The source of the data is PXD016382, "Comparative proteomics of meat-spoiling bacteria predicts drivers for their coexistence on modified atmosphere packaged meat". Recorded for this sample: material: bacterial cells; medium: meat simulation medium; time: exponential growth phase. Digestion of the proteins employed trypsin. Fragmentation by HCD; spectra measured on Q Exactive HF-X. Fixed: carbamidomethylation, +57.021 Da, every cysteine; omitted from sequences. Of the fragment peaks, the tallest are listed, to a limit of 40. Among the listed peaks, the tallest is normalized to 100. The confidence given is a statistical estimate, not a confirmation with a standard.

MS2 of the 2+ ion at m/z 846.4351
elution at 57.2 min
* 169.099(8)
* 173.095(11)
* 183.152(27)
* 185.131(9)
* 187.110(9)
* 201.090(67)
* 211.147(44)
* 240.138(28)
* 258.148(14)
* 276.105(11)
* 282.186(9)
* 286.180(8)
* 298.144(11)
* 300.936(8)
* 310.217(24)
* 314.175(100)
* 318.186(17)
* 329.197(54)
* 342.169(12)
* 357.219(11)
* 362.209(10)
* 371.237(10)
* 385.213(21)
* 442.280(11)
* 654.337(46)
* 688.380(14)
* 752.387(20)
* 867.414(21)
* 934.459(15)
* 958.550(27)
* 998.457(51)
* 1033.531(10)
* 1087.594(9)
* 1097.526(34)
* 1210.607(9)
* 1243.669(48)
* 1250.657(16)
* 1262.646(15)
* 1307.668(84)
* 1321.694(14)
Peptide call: AELAPLVMDYM[Oxidation]IPGR (0.90)
Molecular formula: C75H122N18O22S2; Precursor error: +7.9 ppm; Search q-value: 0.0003; Protein: D-alanine--D-alanyl carrier protein ligase (dltA, A0A1D2LZF9); Observed mass: 1690.856 Da; Stretches of unproven order: A1-E2, Y10-M11, P13-R15
Peak annotations: 169.099 -> int. AP, 173.095 -> a2, 183.152 -> int. PL-28, 185.131 -> int. LA, 201.090 -> b2, 211.147 -> int. PL, 282.186 -> int. LAP, 286.180 -> a3, 310.217 -> int. PLV, 314.175 -> b3, 329.197 -> y3, 357.219 -> a4, 385.213 -> b4, 442.280 -> y4, 654.337 -> y11(2+), 752.387 -> y6, 867.414 -> y7, 934.459 -> y8-64, 998.457 -> y8, 1033.531 -> y9-64, 1097.526 -> y9, 1210.607 -> y10, 1243.669 -> y11-64, 1307.668 -> y11